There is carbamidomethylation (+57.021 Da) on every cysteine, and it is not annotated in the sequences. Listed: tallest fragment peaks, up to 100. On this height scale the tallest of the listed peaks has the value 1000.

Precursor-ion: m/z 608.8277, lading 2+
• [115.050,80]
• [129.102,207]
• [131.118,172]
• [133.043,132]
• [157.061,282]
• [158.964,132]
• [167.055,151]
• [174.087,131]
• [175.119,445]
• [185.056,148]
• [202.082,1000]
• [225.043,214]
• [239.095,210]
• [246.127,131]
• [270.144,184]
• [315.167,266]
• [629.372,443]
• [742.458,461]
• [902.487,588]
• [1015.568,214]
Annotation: 175.119 [y1 +R]; 629.372 [y5]; 742.458 [y6 +I]; 902.487 [y7 +C]; 1015.568 [y8 +L]; 202.082 [b2 +SN]; 315.167 [b3 +L]; 185.056 [b2-17]; 174.087 [a2]; 133.043 [imm(C(cam))]
Likeliest peptide: SNLCINQIVR
Probability correct: 85%
Other possibilities: SNLCINQLVR - 10%
Chemical formula: C50H89N17O16S
Explained intensity: 68%
Specificity: one end was not made by the enzyme
Residues the ladder does not order: S1-N2, N6-V9

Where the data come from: The biological source of the sample is Rattus norvegicus. Scent marks, urine or clitoral gland extracts diluted in 25 mM ammonium bicarbonate, in-solution trypsin digestion; nanoLC C18 (50 cm) 3-40% acetonitrile gradient, Q Exactive or Q Exactive HF, DDA top-10 HCD, label-free quantification. Sample details: method: nanoLC-MS/MS, data-dependent acquisition, label-free. Digestion protease: trypsin.